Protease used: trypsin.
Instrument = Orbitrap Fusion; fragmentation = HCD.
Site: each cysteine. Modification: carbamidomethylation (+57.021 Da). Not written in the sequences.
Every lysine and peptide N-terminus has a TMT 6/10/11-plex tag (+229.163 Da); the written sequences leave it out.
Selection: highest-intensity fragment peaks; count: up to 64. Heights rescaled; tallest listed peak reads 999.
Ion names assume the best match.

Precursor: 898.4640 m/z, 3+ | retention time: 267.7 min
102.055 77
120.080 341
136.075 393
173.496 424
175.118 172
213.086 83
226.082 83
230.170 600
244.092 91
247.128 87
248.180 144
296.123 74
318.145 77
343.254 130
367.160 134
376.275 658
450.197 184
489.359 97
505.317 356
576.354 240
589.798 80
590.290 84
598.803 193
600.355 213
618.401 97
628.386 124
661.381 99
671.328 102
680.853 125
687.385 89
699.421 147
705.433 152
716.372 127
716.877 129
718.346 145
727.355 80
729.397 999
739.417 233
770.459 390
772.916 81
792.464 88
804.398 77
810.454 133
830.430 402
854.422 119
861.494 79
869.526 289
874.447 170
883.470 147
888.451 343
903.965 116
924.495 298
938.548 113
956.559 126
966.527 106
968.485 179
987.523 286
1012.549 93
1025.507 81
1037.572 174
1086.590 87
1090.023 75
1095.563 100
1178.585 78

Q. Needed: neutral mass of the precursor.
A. Neutral mass = 3 × (m/z − 1.00728) = 2692.370 Da.

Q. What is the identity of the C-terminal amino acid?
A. Arginine, i.e. R.

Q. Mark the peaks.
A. [(175.12, "y1"), (590.29, "y5"), (718.35, "y6"), (888.45, "y8"), (987.52, "y9"), (1086.59, "y10"), (343.25, "b1"), (628.39, "b4"), (699.42, "b5"), (770.46, "b6"), (869.53, "b7"), (956.56, "b8"), (938.55, "b8-H2O"), (244.09, "GDA internal"), (102.06, "imm(E)"), (120.08, "imm(F)"), (230.17, "whole tag")]

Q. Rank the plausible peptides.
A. LLGDAAVSFTENCVVGIQANTER
ID confidence: 99%
Also possible: none close
Likely co-fragmented peptide: EAGIEPGPDTYLALLNAYAEK, 3+, precursor 898.48. Ions: y1 376.28, y2 505.32, y3 576.35, b4 600.36, b5 729.40, y4 739.42, y5 810.45, b7 883.47, y6 924.50